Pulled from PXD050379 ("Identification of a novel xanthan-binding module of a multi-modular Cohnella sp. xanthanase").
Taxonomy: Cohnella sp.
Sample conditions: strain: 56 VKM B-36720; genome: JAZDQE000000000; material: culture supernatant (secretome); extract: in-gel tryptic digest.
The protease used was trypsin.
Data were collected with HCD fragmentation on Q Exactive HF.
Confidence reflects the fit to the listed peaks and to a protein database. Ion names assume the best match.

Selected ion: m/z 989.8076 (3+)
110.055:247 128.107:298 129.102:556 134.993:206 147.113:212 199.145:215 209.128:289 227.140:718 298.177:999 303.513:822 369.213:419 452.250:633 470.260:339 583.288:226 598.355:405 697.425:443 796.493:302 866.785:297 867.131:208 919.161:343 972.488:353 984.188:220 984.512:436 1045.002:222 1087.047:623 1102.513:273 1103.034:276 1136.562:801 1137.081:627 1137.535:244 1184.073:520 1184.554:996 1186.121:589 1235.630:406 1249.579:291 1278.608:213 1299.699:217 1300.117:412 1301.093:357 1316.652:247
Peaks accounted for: 147.113 (y1), 1278.608 (y14), 1045.002 (y22(2+)), 1184.073 (y24(2+)), 1249.579 (y25(2+)), 1300.117 (y26(2+)), 227.140 (b2), 298.177 (b3), 369.213 (b4), 470.260 (b5), 1102.513 (b23(2+)), 129.102 (y1-18), 209.128 (b2-18), 452.250 (b5-18), 583.288 (b6-18), 128.107 (a1), 199.145 (a2)
Peptide call: (+42.01)-LAAATMYDGGADIIFHAAGGSGNGVFNEAK 40%; or none of these 60%